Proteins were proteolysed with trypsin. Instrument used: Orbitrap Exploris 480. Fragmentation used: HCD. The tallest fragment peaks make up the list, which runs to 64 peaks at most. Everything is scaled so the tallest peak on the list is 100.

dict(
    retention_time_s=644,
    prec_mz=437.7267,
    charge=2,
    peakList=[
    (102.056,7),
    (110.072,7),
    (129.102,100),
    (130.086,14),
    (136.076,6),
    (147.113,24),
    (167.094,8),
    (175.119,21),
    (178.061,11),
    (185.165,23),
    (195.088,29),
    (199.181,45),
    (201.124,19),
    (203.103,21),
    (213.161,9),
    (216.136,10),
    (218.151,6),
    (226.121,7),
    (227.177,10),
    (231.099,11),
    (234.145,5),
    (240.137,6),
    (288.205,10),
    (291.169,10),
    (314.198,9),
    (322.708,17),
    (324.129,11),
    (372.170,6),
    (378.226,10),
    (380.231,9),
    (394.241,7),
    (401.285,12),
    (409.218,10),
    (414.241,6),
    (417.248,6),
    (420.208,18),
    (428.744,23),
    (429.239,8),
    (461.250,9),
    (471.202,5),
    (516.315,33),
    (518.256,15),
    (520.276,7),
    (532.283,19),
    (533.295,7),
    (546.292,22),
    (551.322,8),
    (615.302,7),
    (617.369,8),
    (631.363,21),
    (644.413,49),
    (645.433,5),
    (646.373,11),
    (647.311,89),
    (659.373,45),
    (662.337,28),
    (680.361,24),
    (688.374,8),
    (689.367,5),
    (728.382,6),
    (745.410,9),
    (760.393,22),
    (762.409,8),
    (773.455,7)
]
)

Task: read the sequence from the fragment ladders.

Converting the precursor at m/z 437.7267 (2+) to neutral mass gives 873.439 Da.

Reading from the C-terminal end, the y series starts at water plus a proton (19.018):
y1 147.113: +128.095 = K
y2 234.145: +87.032 = S
y3 291.169: +57.024 = G
y5 551.322: +260.153 = possibly F + L/I
y6 680.361: +129.039 = E
Between the last y ion and the whole peptide (MH+): 194.09 = possibly G + H

b ions read from the N-terminal end; the starting point is a proton (1.007):
b2 195.088: +194.081 = possibly G + H
b3 324.129: +129.041 = E
b4 471.202: +147.073 = F

From b 471.202, y 291.169 and the neutral mass: 113.08 = L/I

Partial sequence: [gap 194.081]EFLGSK. L is written for L/I.

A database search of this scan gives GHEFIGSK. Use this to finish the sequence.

GH weighs 194.080, for the gap of 194.081.
Whole peptide: calculated 873.434 Da, measured 873.439.

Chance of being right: 0.99
Assignments: 102.056 = immonium E; 110.072 = immonium H; 129.102 = y1-H2O; 130.086 = y1-NH3; 147.113 = y1; 167.094 = a2; 195.088 = b2; 216.136 = y2-H2O; 234.145 = y2; 291.169 = y3; 324.129 = b3; 409.218 = y7++; 471.202 = b4; 551.322 = y5; 680.361 = y6
Further peaks fit a co-eluting peptide: IIDATANR (2+, m/z 437.24): 175.119 = y1; 227.177 = b2; 461.250 = y4; 532.283 = y5; 647.311 = y6; 760.393 = y7